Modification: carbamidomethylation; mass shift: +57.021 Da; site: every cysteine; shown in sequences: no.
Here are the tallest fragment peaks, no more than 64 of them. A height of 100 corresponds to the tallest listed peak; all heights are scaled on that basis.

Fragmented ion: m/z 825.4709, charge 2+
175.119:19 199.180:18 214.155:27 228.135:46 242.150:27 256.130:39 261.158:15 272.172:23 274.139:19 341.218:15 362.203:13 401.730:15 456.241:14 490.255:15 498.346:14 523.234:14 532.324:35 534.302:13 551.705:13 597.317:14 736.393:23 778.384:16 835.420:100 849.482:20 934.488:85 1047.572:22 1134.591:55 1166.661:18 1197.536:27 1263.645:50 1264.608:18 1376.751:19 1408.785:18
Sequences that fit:
- QLLEGFLLFVQTNK: near certain
Modified residues: none
Formula: C78H124N18O21
Monoisotopic mass: 1648.9188 Da
Error: +5.1 ppm
Matched intensity: 20%
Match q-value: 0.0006
Measured neutral mass: 1648.927 Da
Order taken from the database: Q1-L2, L3-E4, G5-L7, F9-V10, N13-K14
Identified fragments: 214.155 a(2), 242.150 b(2), 261.158 y(2), 362.203 y(3), 490.255 y(4), 736.393 y(6), 849.482 y(7), 1166.661 y(10), 1408.785 y(12)
Probably co-isolated: SSVLESIVGMDFLPR (2+), giving 175.119 y(1), 272.172 y(2), 274.139 b(3), 532.324 y(4), 1134.591 y(10), 1263.645 y(11)

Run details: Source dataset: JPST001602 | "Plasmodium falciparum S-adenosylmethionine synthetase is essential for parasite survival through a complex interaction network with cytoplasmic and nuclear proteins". The proteins underwent trypsin digestion. Note that fragmentation was by HCD.